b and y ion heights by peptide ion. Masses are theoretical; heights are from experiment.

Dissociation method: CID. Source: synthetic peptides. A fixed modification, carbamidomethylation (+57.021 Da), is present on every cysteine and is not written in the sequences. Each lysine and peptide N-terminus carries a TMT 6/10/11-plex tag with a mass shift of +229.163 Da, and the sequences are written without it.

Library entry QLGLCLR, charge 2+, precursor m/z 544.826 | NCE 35
	(914.5331 400) <b6>
	(801.4490 899) <b5>
	(731.4233 999) <y6>
	(641.4184 869) <b4>
	(618.3392 649) <y5>
	(561.3177 70) <y4>
	(528.3343 519) <b3>
	(471.3128 380) <b2>
	(448.2337 100) <y3>
	(358.2288 759) <b1>
	(288.2030 90) <y2>
	(175.1190 210) <y1>

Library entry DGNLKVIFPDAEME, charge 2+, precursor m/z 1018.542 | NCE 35
	(1691.8876 100) <y13>
	(1557.9041 10) <b10>
	(1407.7391 40) <y10>
	(1345.8243 410) <b8>
	(1198.7560 350) <b7>
	(1085.6719 190) <b6>
	(1050.4812 40) <y9>
	(986.6035 779) <b5>
	(951.4128 60) <y8>
	(945.0158 599) <b13++>
	(879.4955 709) <b12++>
	(846.4474 60) <y13++>
	(838.3287 210) <y7>
	(817.9367 30) <y12++>
	(814.9742 200) <b11++>
	(779.4557 999) <b10++>
	(760.9152 20) <y11++>
	(691.2603 180) <y6>
	(673.4158 470) <b8++>
	(629.3456 50) <b4>
	(599.8817 340) <b7++>
	(516.2615 30) <b3>
	(479.1806 20) <y4>
	(402.2186 20) <b2>
	(345.1971 140) <b1>

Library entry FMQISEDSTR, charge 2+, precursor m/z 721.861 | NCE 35
	(1268.6030 149) <b9>
	(1167.5553 126) <b8>
	(1080.5233 999) <b7>
	(1066.4834 390) <y9>
	(965.4964 287) <b6>
	(935.4429 80) <y8>
	(836.4538 138) <b5>
	(807.3843 103) <y7>
	(749.4218 264) <b4>
	(694.3002 230) <y6>
	(636.3377 321) <b3>
	(607.2682 103) <y5>
	(533.7453 46) <y9++>
	(508.2791 103) <b2>
	(478.2256 195) <y4>
	(404.1958 11) <y7++>
	(377.2386 195) <b1>
	(363.1987 586) <y3>
	(276.1666 23) <y2>

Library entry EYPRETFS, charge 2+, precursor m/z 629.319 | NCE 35
	(1152.5887 12) <b7>
	(1005.5203 46) <b6>
	(899.4258 743) <y7>
	(775.4300 35) <b4>
	(736.3624 430) <y6>
	(639.3097 93) <y5>
	(619.3289 163) <b3>
	(576.7980 999) <b7++>
	(522.2761 685) <b2>
	(503.2638 325) <b6++>
	(483.2086 12) <y4>
	(452.7399 290) <b5++>
	(450.2165 35) <y7++>
	(388.2186 337) <b4++>
	(359.2128 523) <b1>
	(253.1183 81) <y2>